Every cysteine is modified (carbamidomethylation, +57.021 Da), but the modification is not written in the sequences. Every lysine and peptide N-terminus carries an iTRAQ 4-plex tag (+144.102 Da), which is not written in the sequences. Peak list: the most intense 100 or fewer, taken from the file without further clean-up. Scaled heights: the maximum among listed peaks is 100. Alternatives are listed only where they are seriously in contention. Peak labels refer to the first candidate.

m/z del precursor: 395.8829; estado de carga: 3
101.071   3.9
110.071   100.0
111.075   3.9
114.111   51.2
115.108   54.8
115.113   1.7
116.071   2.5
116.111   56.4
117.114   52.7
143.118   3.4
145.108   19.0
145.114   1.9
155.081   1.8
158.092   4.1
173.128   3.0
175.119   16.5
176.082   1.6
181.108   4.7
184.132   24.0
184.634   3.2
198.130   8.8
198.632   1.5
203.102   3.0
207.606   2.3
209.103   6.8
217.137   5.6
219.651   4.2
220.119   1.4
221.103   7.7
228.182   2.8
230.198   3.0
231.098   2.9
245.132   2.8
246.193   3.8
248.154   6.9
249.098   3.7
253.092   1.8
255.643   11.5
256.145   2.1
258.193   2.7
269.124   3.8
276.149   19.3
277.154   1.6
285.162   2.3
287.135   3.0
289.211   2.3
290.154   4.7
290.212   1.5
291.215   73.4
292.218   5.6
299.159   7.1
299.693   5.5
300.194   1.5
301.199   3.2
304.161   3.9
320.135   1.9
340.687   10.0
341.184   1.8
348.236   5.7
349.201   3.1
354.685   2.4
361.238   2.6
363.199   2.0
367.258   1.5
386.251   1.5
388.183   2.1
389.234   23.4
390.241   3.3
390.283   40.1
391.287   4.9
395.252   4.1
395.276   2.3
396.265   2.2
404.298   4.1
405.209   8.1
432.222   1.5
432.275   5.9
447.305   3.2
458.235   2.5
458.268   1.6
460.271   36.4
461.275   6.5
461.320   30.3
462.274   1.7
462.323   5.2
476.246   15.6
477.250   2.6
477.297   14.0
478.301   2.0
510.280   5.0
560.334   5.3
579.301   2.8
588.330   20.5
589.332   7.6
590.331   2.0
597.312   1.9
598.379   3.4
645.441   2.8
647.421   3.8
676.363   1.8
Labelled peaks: {"110.071": "imm H", "116.111": "reporter", "115.108": "reporter", "117.114": "reporter", "114.111": "reporter", "145.108": "whole tag", "175.119": "y1", "476.246": "y4", "255.643": "b3++", "198.130": "b2++", "405.209": "y3", "299.159": "b4++", "510.280": "b3", "290.154": "b4-H2O++", "158.092": "y1-NH3", "304.161": "y2", "111.075": "imm H 13C", "230.198": "a1", "287.135": "y2-NH3", "579.301": "b4-H2O", "258.193": "b1", "477.250": "y4 13C", "458.235": "y4-H2O", "388.183": "y3-NH3", "256.145": "b3++ 13C", "597.312": "b4", "676.363": "y6", "115.113": "reporter", "198.632": "b2++ 13C", "367.258": "a2"}
Candidate peptides:
#1 LHDSLATER (0.99)
Elemental formula: C47[13C]3H84N15[15N]O17 | Calculated monoisotopic mass: 1184.6271 Da | Precursor mass error: -0.2 ppm | Intensity explained: 48% | Cleavages seen: 8 of 8 | Species: Mus musculus | Neutral mass: 1184.627 Da

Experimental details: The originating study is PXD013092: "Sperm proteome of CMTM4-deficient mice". Organism of origin: Mus musculus. Sample conditions: material: sperm; itraq mix: Cmtm4 knockout and wild type. Digestion enzyme: trypsin. Spectrometer: Q Exactive.